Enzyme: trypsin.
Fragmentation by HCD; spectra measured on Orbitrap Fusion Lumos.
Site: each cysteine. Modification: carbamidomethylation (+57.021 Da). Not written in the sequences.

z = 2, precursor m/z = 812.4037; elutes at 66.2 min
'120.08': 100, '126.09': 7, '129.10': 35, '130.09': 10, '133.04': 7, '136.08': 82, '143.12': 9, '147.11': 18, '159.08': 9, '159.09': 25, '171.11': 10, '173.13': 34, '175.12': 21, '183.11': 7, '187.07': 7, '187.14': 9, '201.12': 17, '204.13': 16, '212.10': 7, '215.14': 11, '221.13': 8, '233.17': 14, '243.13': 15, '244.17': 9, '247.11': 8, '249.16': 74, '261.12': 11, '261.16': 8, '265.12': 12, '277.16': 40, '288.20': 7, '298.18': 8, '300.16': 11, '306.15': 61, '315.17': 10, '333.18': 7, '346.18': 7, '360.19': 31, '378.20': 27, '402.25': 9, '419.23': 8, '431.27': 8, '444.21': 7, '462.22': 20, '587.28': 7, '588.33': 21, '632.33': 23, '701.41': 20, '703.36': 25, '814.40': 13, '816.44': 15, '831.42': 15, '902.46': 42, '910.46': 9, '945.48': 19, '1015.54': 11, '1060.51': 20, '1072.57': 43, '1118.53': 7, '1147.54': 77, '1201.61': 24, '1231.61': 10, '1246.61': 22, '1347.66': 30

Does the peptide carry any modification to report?
No.

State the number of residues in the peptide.
Number of residues: 13.

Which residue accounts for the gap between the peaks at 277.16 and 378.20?
The two peaks differ by 101.04; this matches threonine (T), residue mass 101.05.

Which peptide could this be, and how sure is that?
IYTVSDEDIWNLR
Chance of being right: 99%

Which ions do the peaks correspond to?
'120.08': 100 ?, '126.09': 7 ?, '129.10': 35 ?, '130.09': 10 ?, '133.04': 7 ?, '136.08': 82 Imm-Y, '143.12': 9 ?, '147.11': 18 ?, '159.08': 9 ?, '159.09': 25 Imm-W, '171.11': 10 ?, '173.13': 34 internal-TV-CO, '175.12': 21 y1, '183.11': 7 internal-TV-H2O, '187.07': 7 ?, '187.14': 9 ?, '201.12': 17 internal-TV, '204.13': 16 ?, '212.10': 7 ?, '215.14': 11 ?, '221.13': 8 ?, '233.17': 14 ?, '243.13': 15 ?, '244.17': 9 ?, '247.11': 8 internal-YT-H2O, '249.16': 74 a2, '261.12': 11 ?, '261.16': 8 ?, '265.12': 12 internal-YT, '277.16': 40 b2, '288.20': 7 y2, '298.18': 8 ?, '300.16': 11 ?, '306.15': 61 ?, '315.17': 10 ?, '333.18': 7 ?, '346.18': 7 ?, '360.19': 31 b3-H2O, '378.20': 27 b3, '402.25': 9 y3, '419.23': 8 ?, '431.27': 8 ?, '444.21': 7 ?, '462.22': 20 ?, '587.28': 7 ?, '588.33': 21 y4, '632.33': 23 ?, '701.41': 20 y5, '703.36': 25 ?, '814.40': 13 ?, '816.44': 15 y6, '831.42': 15 ?, '902.46': 42 ?, '910.46': 9 ?, '945.48': 19 y7, '1015.54': 11 ?, '1060.51': 20 y8, '1072.57': 43 ?, '1118.53': 7 ?, '1147.54': 77 y9, '1201.61': 24 ?, '1231.61': 10 ?, '1246.61': 22 y10, '1347.66': 30 y11